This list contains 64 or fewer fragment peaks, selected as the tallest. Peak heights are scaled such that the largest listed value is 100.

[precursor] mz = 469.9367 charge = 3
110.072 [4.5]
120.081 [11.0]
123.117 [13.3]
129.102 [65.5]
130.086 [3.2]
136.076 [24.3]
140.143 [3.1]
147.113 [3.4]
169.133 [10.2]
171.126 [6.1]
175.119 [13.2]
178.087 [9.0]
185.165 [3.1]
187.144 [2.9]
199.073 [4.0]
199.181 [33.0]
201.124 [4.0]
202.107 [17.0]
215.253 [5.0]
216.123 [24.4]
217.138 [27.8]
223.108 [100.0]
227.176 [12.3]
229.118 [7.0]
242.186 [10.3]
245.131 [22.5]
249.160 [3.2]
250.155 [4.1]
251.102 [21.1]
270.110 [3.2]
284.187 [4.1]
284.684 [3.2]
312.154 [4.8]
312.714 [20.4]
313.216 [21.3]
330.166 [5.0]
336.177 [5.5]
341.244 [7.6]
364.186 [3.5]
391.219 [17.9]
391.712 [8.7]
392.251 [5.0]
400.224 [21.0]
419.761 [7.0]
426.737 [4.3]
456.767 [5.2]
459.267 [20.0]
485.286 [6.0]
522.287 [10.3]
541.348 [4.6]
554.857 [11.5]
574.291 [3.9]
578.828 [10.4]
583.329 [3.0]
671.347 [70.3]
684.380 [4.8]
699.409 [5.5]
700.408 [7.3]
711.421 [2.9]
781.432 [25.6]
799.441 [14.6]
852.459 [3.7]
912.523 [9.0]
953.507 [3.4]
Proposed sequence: IIIDTAPTGHTLR - firm
Formula: C62H106N18O19; Calculated mass: 1406.7882 Da; Precursor mass error: +0.1 ppm; Protein match: Arsenite translocating ATPase like protein (Esi_0274_0001, D7FUN3); Stretches of unproven order: I3-D4, G9-L12
Fragment assignments:
imm(H): 110.072
y1: 175.119
a2: 199.181
b2: 227.176
y7^2: 391.219
y8^2: 426.737
y5: 583.329
y6: 684.380
y7: 781.432
y8: 852.459
y9: 953.507

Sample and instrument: The biological material was derived from Ectocarpus siliculosus. Sample details: strain: Ec32; material: histones from isolated nuclei; extract: acid-extracted histones, SDS-PAGE gel band, protease digest. Proteins were proteolysed with trypsin. Spectra from Q Exactive HF-X, fragmentation method HCD.